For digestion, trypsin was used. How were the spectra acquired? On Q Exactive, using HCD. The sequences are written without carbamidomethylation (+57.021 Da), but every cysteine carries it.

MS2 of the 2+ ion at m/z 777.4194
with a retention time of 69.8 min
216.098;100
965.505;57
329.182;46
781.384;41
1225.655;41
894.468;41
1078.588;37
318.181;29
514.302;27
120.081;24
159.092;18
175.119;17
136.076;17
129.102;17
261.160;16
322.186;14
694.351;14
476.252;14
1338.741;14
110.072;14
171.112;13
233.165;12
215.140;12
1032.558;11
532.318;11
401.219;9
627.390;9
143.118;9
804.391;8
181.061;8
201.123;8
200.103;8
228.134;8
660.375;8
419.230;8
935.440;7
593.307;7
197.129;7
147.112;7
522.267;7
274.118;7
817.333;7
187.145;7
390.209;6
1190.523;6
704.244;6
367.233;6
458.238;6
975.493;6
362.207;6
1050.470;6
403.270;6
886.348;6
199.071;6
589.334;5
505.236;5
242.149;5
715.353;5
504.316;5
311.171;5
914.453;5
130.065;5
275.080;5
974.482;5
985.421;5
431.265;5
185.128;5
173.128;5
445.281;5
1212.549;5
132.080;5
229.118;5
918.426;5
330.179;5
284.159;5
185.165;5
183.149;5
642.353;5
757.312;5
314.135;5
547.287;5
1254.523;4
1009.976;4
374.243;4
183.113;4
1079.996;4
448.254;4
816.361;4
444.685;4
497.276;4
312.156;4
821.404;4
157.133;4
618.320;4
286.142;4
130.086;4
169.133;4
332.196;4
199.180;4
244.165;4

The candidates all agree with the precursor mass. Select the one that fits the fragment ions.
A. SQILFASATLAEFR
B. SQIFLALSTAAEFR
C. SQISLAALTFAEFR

B fits best. Per candidate, the matched b and y ions number 12 for A, 16 for B and 8 for C.

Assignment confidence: near certain
Fragment matches: 120.08 Imm-F | 157.13 internal-LA-CO | 173.13 internal-LS-CO | 175.12 y1 | 183.11 internal-LS-H2O | 185.13 internal-LA | 199.07 b2-NH3 | 201.12 internal-LS | 216.10 b2 | 233.17 internal-IF-CO | 242.15 internal-QI | 261.16 internal-IF | 311.17 b3-H2O | 312.16 b3-NH3 | 322.19 y2 | 329.18 b3 | 332.20 internal-FLA | 374.24 internal-IFL | 445.28 internal-IFLA | 448.25 a4 | 458.24 b4-H2O | 476.25 b4 | 505.24 y4-NH3 | 522.27 y4 | 589.33 b5 | 593.31 y5 | 660.38 b6 | 694.35 y6 | 781.38 y7 | 894.47 y8 | 965.51 y9 | 1078.59 y10 | 1225.66 y11 | 1338.74 y12